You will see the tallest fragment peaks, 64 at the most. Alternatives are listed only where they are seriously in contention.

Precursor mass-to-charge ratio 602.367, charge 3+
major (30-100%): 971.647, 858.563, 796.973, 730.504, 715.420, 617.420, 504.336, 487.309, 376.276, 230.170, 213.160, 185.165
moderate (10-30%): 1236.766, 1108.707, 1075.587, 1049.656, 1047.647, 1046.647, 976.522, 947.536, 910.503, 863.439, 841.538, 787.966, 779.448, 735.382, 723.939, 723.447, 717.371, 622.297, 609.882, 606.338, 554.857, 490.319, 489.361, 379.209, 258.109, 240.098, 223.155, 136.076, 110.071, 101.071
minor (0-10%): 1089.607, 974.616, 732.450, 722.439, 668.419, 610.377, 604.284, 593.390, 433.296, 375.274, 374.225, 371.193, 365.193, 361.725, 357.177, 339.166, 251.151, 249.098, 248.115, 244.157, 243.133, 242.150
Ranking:
- VLEQVQHIQLLQK[TMT6plex] [99%]
Modifications: a TMT 6/10/11-plex tag on K13 | Formula: C79[13C]4H142N21[15N]O22 | Theoretical neutral mass: 1804.0774 Da | Matched intensity: 75% | Bonds covered: 11 of 12 | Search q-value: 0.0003 | Source protein: Fibrinogen alpha chain (FGA, A0ABI7Z0H7) | Species: Felis catus | Observed mass: 1804.079 Da
Fragment matches: 101.071 imm(Q); 110.071 imm(H); 185.165 a2; 213.160 b2; 223.155 internal HI-CO; 230.170 intact tag; 240.098 internal EQ-H2O; 242.150 internal IQ; 243.133 internal LE; 244.157 y2-NH3²⁺; 251.151 internal HI; 258.109 internal EQ; 339.166 internal EQV-H2O; 357.177 internal EQV; 365.193 internal VQH; 371.193 internal LEQ; 376.276 y1; 379.209 internal QHI; 487.309 y2-NH3; 504.336 y2; 554.857 y7²⁺; 610.377 y8-NH3²⁺; 617.420 y3; 668.419 y9²⁺; 715.420 b12²⁺; 723.939 y10-NH3²⁺; 730.504 y4; 732.450 y10²⁺; 787.966 y11-H2O²⁺; 796.973 y11²⁺; 841.538 y5-NH3; 858.563 y5; 947.536 b8; 971.647 y6; 1075.587 b9; 1108.707 y7; 1236.766 y8

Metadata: The biological material was derived from Felis catus. The protease here was trypsin. The instrument was Orbitrap Fusion Lumos.